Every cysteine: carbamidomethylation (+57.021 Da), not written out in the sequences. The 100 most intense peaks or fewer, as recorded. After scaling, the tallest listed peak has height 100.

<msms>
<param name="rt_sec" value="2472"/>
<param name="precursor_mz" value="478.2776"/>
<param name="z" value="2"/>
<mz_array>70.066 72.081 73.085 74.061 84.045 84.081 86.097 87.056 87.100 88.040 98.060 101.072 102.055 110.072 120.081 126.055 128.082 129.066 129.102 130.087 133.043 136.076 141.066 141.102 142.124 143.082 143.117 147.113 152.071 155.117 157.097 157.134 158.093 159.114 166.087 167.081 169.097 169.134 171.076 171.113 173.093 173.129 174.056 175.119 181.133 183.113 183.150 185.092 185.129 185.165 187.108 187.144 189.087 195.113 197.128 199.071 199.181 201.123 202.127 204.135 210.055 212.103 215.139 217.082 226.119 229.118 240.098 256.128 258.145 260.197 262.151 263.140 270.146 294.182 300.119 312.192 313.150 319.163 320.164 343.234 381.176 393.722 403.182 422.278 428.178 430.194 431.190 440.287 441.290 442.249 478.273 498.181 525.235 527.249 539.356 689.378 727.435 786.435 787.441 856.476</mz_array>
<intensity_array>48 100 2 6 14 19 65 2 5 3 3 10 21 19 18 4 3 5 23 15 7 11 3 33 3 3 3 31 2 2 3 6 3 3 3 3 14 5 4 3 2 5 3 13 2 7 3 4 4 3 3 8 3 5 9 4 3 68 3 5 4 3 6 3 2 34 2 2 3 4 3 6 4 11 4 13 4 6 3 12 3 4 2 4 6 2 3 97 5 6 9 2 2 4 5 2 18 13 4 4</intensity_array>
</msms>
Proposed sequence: VESTVPPVK
Assignment confidence: 99%
Elemental formula: C43H74N10O14
Calculated monoisotopic mass: 954.5386 Da
Precursor error: +2.1 ppm
Bond coverage: 6 of 8
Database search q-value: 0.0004
Protein: MICOS complex subunit MIC60-1 (immt-1, Q22505)
Location: 71-79
Protein's organism: Caenorhabditis elegans
Order taken from the database: S3-T4, P7-V8
Marked peaks:
72.08	immonium V
440.29	y4
201.12	a2
70.07	immonium P
229.12	b2
147.11	y1
129.10	y1-18
102.06	immonium E
84.08	immonium K-17
727.44	y7
130.09	y1-17
84.05	immonium E-18
312.19	y6-17^2
343.23	y3
294.18	int. VPP
197.13	int. VP
74.06	immonium T
441.29	y4 M+1
195.11	int. PP
169.13	int. VP-28
539.36	y5
856.48	y8
422.28	y4-18
199.07	int. ES-18
171.08	int. ST-18
217.08	int. ES
189.09	int. ST
202.13	a2 M+1
73.09	immonium V M+1

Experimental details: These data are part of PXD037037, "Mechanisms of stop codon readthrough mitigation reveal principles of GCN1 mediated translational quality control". The study covers Caenorhabditis elegans and Homo sapiens. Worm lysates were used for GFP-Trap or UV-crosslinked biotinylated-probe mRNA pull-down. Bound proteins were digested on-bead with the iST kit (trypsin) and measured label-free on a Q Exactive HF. Protease used: trypsin. Spectra from Q Exactive HF, fragmentation method HCD.